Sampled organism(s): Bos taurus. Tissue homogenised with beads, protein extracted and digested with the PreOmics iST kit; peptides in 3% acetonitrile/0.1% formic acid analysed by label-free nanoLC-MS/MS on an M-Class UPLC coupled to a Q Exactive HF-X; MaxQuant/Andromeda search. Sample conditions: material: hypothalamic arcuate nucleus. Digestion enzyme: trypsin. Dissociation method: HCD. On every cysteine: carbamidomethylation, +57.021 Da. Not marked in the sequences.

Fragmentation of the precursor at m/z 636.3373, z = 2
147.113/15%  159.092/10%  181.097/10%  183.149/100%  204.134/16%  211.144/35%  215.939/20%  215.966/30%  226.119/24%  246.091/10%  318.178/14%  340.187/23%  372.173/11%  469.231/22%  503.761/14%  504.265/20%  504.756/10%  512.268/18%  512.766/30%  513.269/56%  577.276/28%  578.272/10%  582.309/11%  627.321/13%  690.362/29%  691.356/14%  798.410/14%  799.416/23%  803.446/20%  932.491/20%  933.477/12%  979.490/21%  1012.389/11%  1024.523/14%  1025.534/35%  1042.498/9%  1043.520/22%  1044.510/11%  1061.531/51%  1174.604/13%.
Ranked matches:
  PIEEIIMQNGK, high, 99%
Mods: none
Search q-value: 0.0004
Protein: Rab GDP dissociation inhibitor beta (GDI2, P50397)
Position in protein: 254-264
Species: Bos taurus
Observed mass: 1270.660 Da
Annotation: 183.15 is a2, 1061.53 is y9, 211.14 is b2, 690.36 is y6, 577.28 is y5, 340.19 is b3, 1043.52 is y9-H2O, 469.23 is b4, 803.45 is y7, 932.49 is y8, 204.13 is y2, 147.11 is y1, 318.18 is y3, 1174.60 is y10, 582.31 is b5, 1044.51 is y9-NH3